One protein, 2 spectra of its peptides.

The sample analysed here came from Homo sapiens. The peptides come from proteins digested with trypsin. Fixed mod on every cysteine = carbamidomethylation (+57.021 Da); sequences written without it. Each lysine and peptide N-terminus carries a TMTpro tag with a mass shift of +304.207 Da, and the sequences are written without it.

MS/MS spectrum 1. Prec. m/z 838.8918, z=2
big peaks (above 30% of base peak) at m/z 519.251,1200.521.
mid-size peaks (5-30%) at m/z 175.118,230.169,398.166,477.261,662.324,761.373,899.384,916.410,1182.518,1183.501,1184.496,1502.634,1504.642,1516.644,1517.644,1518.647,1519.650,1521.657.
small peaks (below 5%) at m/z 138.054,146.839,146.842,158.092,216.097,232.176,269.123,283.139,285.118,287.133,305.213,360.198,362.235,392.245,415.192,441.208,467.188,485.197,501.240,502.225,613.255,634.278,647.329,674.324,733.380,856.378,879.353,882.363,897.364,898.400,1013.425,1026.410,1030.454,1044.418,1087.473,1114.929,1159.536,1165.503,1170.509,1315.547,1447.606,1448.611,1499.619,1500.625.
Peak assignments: y1-17 (158.09), y1 (175.12), SQ internal (216.10), GNP internal (269.12), PGQ internal (283.14), P[+15.9949]GN internal (285.12), y2-17 (287.13), tag ion (305.21), b1 (362.24), PGQD internal (398.17), y3-17 (415.19), b2 (477.26), PGQDS internal (485.20), y4-18 (501.24), y4-17 (502.23), y4 (519.25), PGQDSQ internal (613.26), y5 (634.28), b4 (647.33), a5 (733.38), b5 (761.37), y8-18 (898.40), y8-17 (899.38), y8 (916.41), y9-17 (1013.43), y9 (1030.45), y10 (1087.47), y11-18 (1182.52), y11-17 (1183.50), y11-17 iso1 (1184.50), y11 (1200.52), y12 (1315.55)
Putative peptide: GDP[+15.9949]GNPGQDSQER
Certainty: very likely, 90%

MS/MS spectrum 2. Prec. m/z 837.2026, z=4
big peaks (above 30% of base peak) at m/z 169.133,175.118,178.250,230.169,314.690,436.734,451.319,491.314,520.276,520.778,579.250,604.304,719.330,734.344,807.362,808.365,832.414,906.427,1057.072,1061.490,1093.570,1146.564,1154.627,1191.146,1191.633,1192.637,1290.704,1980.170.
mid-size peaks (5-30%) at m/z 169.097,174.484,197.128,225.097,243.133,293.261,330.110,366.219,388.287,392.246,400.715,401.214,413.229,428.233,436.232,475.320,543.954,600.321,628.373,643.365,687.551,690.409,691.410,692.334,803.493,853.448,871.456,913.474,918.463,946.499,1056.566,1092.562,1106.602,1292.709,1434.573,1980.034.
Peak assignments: y1 (175.12), b3^2+ (314.69), b1 (392.25), b5^2+ (400.72), b5^2+ iso1 (401.21), b6^2+ (436.23), b2 (491.31), b8^2+ (520.28), b8^2+ iso1 (520.78), y6 (604.30), b3 (628.37), y7 (719.33), y8 (832.41), b6-18 (853.45), b6 (871.46), y10 (1092.56), y11 (1191.63), b18-17^2+ (1192.64), y12 (1290.70)
Putative peptide: SVHN[+0.9840]GAPAPVSGEKDVVFLLDGSEGVR
Certainty: very likely, 95%

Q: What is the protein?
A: Collagen alpha-3(VI) chain (COL6A3, P12111).